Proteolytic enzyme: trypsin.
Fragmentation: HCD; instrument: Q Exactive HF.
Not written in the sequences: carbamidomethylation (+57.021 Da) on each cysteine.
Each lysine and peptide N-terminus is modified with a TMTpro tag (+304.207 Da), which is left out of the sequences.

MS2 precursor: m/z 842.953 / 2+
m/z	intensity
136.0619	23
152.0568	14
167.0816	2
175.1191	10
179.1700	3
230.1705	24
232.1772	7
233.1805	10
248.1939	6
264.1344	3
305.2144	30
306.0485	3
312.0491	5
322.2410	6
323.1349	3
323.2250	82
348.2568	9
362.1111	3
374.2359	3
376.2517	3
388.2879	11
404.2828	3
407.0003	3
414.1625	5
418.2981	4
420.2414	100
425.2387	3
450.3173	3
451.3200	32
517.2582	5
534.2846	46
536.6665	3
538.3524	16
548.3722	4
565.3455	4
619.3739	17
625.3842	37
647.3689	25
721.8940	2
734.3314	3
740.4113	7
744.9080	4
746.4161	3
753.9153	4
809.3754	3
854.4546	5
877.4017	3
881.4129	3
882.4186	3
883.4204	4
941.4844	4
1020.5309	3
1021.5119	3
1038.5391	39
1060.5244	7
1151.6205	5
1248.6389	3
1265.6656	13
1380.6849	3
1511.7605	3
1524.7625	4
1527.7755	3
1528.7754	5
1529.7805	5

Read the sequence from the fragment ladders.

In neutral form, the 2+ precursor at m/z 842.953 has a mass of 1683.891 Da.

From a start of water plus a proton (19.018), the y ions read from the C-terminal end:
y1 451.3200: +432.3022 = K(+304.21)
y2 538.3524: +87.0324 = S
y3 625.3842: +87.0318 = S
y4 740.4113: +115.0271 = D
y5 854.4546: +114.0433 = N
y6 941.4844: +87.0298 = S
y7 1038.5391: +97.0547 = P
y8 1151.6205: +113.0814 = L/I
y9 1265.6656: +114.0451 = N
Last y -> MH+ (whole peptide): 419.23 = a gap consistent with D, after taking off the terminal +304.21

Starting from a proton (1.007), the b series reads from the N-terminus:
b1 420.2414: +419.2341 = a gap consistent with D, after taking off the terminal +304.21
b2 534.2846: +114.0432 = N
b3 647.3689: +113.0843 = L/I
b ion 1060.5244: +413.1555 = a stretch that the mass alone does not identify
Last b ion to MH+ minus water: 606.36 = a stretch that the mass alone does not identify

Putting the steps together: [gap 419.2341]NLPSNDSSK. This is not a full sequence. L stands for leucine or isoleucine, which have the same mass.

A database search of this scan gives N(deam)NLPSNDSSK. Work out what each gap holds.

- (tmtpro)-N(deam): calculated 419.234, observed 419.2341
The peptide's calculated mass is 1683.892 Da.

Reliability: confident
Peak annotations:
- 451.3200: y1
- 538.3524: y2
- 625.3842: y3
- 740.4113: y4
- 854.4546: y5
- 941.4844: y6
- 1038.5391: y7
- 1151.6205: y8
- 1265.6656: y9
- 420.2414: b1
- 534.2846: b2
- 647.3689: b3
- 1060.5244: b7
- 1020.5309: y7-H2O
- 1021.5119: y7-NH3
- 1248.6389: y9-NH3
- 517.2582: b2-NH3
- 619.3739: a3
- 414.1625: int(PSND)
- 305.2144: tag ion